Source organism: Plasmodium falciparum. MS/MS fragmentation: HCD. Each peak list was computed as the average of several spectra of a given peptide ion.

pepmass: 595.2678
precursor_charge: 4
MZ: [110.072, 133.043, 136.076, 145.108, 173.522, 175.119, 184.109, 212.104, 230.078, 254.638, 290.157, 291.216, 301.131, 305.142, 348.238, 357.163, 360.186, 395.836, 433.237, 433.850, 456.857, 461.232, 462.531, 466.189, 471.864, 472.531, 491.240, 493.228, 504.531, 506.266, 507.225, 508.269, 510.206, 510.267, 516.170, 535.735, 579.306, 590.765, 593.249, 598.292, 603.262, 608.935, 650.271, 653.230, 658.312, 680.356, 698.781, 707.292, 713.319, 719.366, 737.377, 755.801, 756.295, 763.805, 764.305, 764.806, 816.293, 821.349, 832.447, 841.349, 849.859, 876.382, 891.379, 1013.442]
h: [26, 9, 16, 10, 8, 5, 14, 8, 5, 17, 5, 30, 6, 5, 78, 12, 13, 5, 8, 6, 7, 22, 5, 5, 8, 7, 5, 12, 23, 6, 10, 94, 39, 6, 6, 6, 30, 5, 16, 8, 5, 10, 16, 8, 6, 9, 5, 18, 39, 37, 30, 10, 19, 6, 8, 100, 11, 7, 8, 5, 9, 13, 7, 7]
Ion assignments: 764.81 is b12++, 508.27 is y3, 348.24 is y2, 713.32 is b5, 510.21 is b12+++, 719.37 is y6-H2O, 737.38 is y6, 579.31 is y4, 291.22 is y1, 110.07 is immonium H, 461.23 is b3, 756.30 is b12-NH3++, 707.29 is b11++, 254.64 is y3++, 136.08 is immonium Y, 593.25 is b9++, 650.27 is b10++, 360.19 is y6-H2O++, 876.38 is b6, 357.16 is b5++, 755.80 is b12-H2O++, 145.11 is cleaved tag, 507.23 is b7++, 133.04 is immonium C(cam), 680.36 is y5, 849.86 is b14++, 832.45 is y7-H2O, 598.29 is b4, 471.86 is b11+++, 433.24 is a3, 821.35 is b13++, 1013.44 is b7, 891.38 is b15-H2O++, 535.74 is b8++, 301.13 is int YH, 433.85 is b10+++, 590.77 is precursor-H2O++++, 290.16 is y4++, 491.24 is y3-NH3, 230.08 is int DN, 305.14 is b1, 395.84 is b9+++, 698.78 is b11-NH3++, 841.35 is b14-NH3++
Ranking:
1. [iTRAQ4plex]-C[Carbamidomethyl]GVHDYHGDNNDLGTAC[Carbamidomethyl]GK[iTRAQ4plex], probability 99%
Mods: an iTRAQ 4-plex tag on the N-terminus, carbamidomethylation on C1, carbamidomethylation on C17 and an iTRAQ 4-plex tag on K19
Theoretical neutral mass: 2377.0419 Da
Explained intensity: 84%
Stretches of unproven order: G2-V3